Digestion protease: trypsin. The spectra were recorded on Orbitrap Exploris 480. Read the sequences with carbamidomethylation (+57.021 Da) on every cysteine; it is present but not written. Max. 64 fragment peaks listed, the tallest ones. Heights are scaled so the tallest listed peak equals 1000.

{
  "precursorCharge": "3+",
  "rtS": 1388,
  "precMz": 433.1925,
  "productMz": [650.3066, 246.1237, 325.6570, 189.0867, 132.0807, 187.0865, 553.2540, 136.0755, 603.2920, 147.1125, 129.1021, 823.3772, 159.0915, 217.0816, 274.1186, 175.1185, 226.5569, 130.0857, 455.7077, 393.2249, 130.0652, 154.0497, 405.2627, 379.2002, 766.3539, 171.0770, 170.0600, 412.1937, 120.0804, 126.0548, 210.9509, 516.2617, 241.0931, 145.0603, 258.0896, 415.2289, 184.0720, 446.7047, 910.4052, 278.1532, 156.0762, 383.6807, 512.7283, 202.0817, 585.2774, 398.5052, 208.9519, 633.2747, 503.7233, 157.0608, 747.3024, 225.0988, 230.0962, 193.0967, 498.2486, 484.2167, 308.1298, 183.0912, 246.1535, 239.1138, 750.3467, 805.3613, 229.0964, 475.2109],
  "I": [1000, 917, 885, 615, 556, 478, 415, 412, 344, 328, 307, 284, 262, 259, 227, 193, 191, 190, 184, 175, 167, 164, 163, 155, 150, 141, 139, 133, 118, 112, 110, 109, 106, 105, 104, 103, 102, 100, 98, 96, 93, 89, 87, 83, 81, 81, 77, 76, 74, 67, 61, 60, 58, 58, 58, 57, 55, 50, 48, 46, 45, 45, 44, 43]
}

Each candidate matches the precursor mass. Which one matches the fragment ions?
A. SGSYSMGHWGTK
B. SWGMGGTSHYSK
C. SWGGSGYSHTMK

C
Totals of matched b and y ions: 2 for A, 4 for B and 14 for C.

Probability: 0.99
Marked peaks: 129.1021 -> y1-H2O, 130.0857 -> y1-NH3, 136.0755 -> Y immonium, 147.1125 -> y1, 159.0915 -> W immonium, 184.0720 -> internal GGS-H2O, 202.0817 -> internal GGS, 246.1237 -> a2, 274.1186 -> b2, 278.1532 -> y2, 379.2002 -> y3, 383.6807 -> y6 2+, 412.1937 -> y7 2+, 446.7047 -> y8-H2O 2+, 455.7077 -> y8 2+, 475.2109 -> y9-H2O 2+, 484.2167 -> y9 2+, 498.2486 -> y4-H2O, 503.7233 -> y10-H2O 2+, 512.7283 -> y10 2+, 516.2617 -> y4, 585.2774 -> y5-H2O, 603.2920 -> y5, 766.3539 -> y6, 805.3613 -> y7-H2O, 823.3772 -> y7, 910.4052 -> y8